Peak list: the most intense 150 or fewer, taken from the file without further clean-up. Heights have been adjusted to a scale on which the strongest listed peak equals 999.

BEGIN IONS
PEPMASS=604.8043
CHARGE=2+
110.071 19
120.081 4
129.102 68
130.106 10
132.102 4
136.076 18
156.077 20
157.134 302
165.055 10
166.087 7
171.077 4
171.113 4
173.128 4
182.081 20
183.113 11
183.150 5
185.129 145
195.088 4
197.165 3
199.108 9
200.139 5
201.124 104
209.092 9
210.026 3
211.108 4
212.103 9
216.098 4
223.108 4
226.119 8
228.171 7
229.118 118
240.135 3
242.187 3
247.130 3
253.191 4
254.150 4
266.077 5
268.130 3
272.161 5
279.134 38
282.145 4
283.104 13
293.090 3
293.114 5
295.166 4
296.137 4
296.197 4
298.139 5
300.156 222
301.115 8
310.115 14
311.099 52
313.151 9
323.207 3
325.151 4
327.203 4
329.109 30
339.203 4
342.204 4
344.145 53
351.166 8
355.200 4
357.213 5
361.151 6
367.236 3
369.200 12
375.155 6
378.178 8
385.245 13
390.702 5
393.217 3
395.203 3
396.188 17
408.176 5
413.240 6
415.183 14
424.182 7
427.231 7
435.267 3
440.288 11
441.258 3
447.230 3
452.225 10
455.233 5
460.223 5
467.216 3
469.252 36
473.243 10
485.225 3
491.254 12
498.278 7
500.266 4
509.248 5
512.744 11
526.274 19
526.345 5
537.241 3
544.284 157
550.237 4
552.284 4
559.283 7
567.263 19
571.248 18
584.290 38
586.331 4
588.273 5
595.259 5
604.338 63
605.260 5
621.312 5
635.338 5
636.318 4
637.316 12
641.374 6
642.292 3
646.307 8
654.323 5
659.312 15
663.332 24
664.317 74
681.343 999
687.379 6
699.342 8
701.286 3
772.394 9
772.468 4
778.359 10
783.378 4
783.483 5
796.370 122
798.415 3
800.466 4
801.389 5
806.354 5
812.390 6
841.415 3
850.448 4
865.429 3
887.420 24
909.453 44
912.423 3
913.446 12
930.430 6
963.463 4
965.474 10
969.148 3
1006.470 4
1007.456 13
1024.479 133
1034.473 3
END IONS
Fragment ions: 681.343 y6+, 157.134 a2+, 300.156 b3+, 185.129 b2+, 1024.479 y9+, 796.370 y7+, 229.118 int. ID, 201.124 int. ID-CO, 664.317 y6-NH3+, 344.145 int. DLD, 909.453 y8+, 584.290 y5+, 469.252 int. PNTR, 663.332 y6-H2O+, 156.077 y1+, 526.274 int. PNTRG, 110.071 immonium H, 567.263 y5-NH3+, 1007.456 y9-NH3+, 385.245 a4+, 369.200 y3+, 512.744 y9++, 778.359 y7-H2O+, 212.103 int. PN, 313.151 int. PNT, 413.240 b4+, 272.161 a3+, 455.233 y8++, 342.204 int. IDL, 195.088 y2-H2O+, 216.098 int. NT, 1006.470 y9-H2O+, 282.145 b3-H2O+
Suggested sequence: AIDLDPNTRGH (99%)
Formula: C50H81N17O18 | Theoretical neutral mass: 1207.5945 Da | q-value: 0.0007 | Order not shown by the fragments: A1-I2, N7-T8, R9-G10

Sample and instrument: Sample origin: Caenorhabditis elegans. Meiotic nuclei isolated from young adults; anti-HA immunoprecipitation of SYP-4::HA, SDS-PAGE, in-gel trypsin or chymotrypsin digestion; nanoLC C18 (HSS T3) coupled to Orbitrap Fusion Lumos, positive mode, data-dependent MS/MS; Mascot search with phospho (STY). Sample conditions: strain: syp-4::ha(ie29); gfp::cosa-1(meIs8); genotype: HA-tagged SYP-4, GFP-tagged COSA-1; material: meiotic nuclei from germline; time: young adult (48 hours after L1); medium: peptone-enriched nematode growth medium with E. coli OP50; treatment: bait: anti-HA antibody (SYP-4::HA); extract: anti-HA immunoprecipitation, in-gel digestion. The proteins were cleaved with chymotrypsin.